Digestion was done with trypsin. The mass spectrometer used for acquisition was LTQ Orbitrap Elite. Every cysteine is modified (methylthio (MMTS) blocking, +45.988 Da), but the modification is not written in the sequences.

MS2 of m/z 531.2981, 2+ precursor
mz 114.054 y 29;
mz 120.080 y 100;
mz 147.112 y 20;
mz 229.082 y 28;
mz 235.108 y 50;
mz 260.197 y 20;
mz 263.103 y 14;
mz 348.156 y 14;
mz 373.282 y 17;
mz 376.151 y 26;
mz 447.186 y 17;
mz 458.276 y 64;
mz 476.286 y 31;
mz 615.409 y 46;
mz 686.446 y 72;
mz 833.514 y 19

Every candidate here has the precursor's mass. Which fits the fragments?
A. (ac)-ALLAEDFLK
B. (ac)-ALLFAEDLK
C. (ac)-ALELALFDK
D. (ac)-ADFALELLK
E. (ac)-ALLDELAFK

D, i.e. (ac)-ADFALELLK. Tally of matched b and y ions: 3 for A, 3 for B, 2 for C, 10 for D and 2 for E.

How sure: 99%
Fragment matches: imm. F = 120.080, y6 = 686.446, DF-CO internal = 235.108, y5 = 615.409, b1 = 114.054, b2 = 229.082, b3 = 376.151, y2 = 260.197, y1 = 147.112, y7 = 833.514, b4 = 447.186, y3 = 373.282, a3 = 348.156, DF internal = 263.103